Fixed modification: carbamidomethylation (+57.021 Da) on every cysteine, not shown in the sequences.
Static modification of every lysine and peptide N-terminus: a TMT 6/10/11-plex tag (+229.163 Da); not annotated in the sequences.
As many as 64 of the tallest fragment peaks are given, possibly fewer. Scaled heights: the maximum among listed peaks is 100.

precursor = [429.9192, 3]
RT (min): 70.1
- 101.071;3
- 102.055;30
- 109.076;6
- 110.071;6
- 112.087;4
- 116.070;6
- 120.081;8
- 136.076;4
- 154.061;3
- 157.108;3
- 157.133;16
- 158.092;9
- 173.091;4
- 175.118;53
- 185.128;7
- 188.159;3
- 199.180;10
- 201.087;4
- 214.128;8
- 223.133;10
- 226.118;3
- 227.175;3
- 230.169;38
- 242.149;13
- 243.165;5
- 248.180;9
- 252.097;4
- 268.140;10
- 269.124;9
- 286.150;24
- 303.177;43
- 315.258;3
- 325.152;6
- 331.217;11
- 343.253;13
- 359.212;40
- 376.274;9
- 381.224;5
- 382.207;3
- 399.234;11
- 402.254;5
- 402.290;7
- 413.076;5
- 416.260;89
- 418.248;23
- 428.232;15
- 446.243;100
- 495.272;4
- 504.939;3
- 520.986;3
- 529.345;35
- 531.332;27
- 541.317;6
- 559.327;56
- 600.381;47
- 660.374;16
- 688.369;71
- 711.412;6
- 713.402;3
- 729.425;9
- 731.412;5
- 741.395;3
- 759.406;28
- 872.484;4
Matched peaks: 175.12 y1 +R | 303.18 y2 +Q | 416.26 y3 +L | 529.35 y4 +L | 600.38 y5 +A | 729.43 y6 +E | 359.21 b1 +E | 446.24 b2 +S | 559.33 b3 +L | 688.37 b4 +E | 759.41 b5 +A | 872.48 b6 +L | 157.11 y1-H2O | 158.09 y1-NH3 | 286.15 y2-NH3 | 399.23 y3-NH3 | 711.41 y6-H2O | 428.23 b2-H2O | 541.32 b3-H2O | 741.40 b5-H2O | 331.22 a1 | 418.25 a2 | 531.33 a3 | 660.37 a4 | 731.41 a5 | 157.13 int AL-CO | 173.09 int EA-CO | 185.13 int AL | 199.18 int LL-CO | 201.09 int EA | 227.18 int LL | 242.15 int LQ | 101.07 imm Q | 102.06 imm E | 112.09 imm R-NH3 | 230.17 tag ion
Matches:
* ESLEALLQR (prob. 0.99)
Modifications: only the fixed ones | Elemental formula: C53[13C]4H99N14[15N]O18 | Calculated mass: 1286.7397 Da | Bond coverage: 8 of 8 | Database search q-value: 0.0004 | Taxon: Mus musculus | Stretches of unproven order: none

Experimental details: Taxon: Mus musculus. Conditions of this sample: material: CD4+ T cell blasts; extract: streptavidin affinity purification; mixed: p110δ-AviTag vs control pull-down, unstimulated vs TCR-stimulated. Cleaved with trypsin. MS/MS on Q Exactive Plus, fragmentation by HCD.